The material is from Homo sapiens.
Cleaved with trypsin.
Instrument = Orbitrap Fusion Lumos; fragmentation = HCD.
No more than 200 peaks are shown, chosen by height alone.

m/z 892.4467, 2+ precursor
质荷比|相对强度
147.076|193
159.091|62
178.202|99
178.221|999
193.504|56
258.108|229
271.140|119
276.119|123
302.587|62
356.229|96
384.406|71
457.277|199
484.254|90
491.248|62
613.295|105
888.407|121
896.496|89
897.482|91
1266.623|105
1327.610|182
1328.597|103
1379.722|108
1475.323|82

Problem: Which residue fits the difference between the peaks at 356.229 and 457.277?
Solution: The distance between the peaks is 101.048, which fits the residue mass of threonine (T), 101.048.

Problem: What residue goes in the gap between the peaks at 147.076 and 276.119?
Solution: The distance between the peaks is 129.043, which fits the residue mass of glutamate (E), 129.043.

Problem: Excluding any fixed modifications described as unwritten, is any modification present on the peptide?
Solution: Yes, record a diglycine remnant of ubiquitin on K2.

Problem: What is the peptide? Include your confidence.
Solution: {"LK[GG]TPGVDAPSWLEEQ": 0.99}

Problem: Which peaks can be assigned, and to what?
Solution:
| m/z | ion |
|---|---|
| 147.08 | y1+ |
| 159.09 | immonium W |
| 258.11 | y2-H2O+ |
| 276.12 | y2+ |
| 356.23 | b2+ |
| 457.28 | b3+ |
| 484.25 | internal-PSWL |
| 613.30 | internal-PSWLE |
| 888.41 | y7+ |
| 1327.61 | y12+ |
| 1379.72 | b12+ |